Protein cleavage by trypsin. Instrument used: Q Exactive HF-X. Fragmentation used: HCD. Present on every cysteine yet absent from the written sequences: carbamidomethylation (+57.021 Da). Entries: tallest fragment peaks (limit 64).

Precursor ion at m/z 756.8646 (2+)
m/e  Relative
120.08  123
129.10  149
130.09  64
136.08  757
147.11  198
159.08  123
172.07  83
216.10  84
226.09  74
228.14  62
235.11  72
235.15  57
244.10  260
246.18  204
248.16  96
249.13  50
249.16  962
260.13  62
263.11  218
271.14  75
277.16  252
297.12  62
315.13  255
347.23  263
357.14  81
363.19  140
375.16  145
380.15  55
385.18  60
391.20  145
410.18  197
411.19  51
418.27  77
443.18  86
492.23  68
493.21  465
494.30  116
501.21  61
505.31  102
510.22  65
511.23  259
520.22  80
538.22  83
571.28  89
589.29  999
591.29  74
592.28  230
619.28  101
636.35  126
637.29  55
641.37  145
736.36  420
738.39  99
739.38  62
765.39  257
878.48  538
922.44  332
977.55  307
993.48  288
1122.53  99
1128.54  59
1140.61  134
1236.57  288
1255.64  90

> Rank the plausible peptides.
YINEAWFPETDK
Assignment confidence: high, 99%

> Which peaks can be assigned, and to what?
147.11 [y1] | 363.19 [y3] | 589.29 [y5] | 736.36 [y6] | 922.44 [y7] | 993.48 [y8] | 1122.53 [y9] | 1236.57 [y10] | 277.16 [b2] | 391.20 [b3] | 591.29 [b5] | 129.10 [y1-H2O] | 130.09 [y1-NH3] | 571.28 [y5-H2O] | 249.16 [a2] | 216.10 [internal NE-CO] | 226.09 [internal NE-H2O] | 228.14 [internal IN] | 244.10 [internal NE] | 297.12 [internal NEA-H2O] | 315.13 [internal NEA] | 443.18 [internal PETD] | 501.21 [internal NEAW] | 120.08 [imm F] | 136.08 [imm Y]

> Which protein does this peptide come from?
Ribonucleoside-diphosphate reductase (CKN69_03935, A0A7Z8D0Y5, Carnobacterium divergens), residues 546 to 557; number of other genes with the same peptide: 1.

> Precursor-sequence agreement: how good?
Computed m/z 756.8539, giving +14.1 ppm error.

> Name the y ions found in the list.
y1, y3, y5, y6, y7, y8, y9 and y10.